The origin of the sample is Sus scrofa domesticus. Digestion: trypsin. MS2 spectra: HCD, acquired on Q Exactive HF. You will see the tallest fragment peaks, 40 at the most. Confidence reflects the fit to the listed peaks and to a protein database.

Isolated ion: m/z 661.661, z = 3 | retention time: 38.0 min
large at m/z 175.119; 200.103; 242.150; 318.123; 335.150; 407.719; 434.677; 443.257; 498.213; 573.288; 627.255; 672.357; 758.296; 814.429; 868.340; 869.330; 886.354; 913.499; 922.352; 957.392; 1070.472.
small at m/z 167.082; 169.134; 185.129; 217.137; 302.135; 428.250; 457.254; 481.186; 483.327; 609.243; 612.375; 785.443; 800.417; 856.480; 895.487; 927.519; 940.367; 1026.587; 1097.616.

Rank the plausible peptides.
IQKLESDVLAQMEYC[Carbamidomethyl]R
Match probability: 99%

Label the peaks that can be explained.
* 175.119 = y1
* 185.129 = internal LA
* 200.103 = internal AQ
* 242.150 = b2
* 302.135 = internal SDV
* 318.123 = y2-NH3
* 335.150 = y2
* 407.719 = b7^2
* 434.677 = y6-H2O^2
* 457.254 = b8^2
* 481.186 = y3-NH3
* 483.327 = b4
* 498.213 = y3
* 609.243 = y4-H2O
* 612.375 = b5
* 627.255 = y4
* 758.296 = y5
* 814.429 = b7
* 868.340 = y6-H2O
* 869.330 = y6-NH3
* 886.354 = y6
* 895.487 = b8-H2O
* 913.499 = b8
* 940.367 = y7-NH3
* 957.392 = y7
* 1026.587 = b9
* 1070.472 = y8
* 1097.616 = b10

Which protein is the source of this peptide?
Fibrinogen beta chain (A0A8D0Z5X4), residues 213 to 228; the same sequence is also encoded elsewhere (other genes: 8).

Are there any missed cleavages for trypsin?
The count is 1, after K3.

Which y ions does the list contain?
y1, y2, y3, y4, y5, y6, y7 and y8.

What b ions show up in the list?
b2, b4, b5, b7, b8, b9 and b10.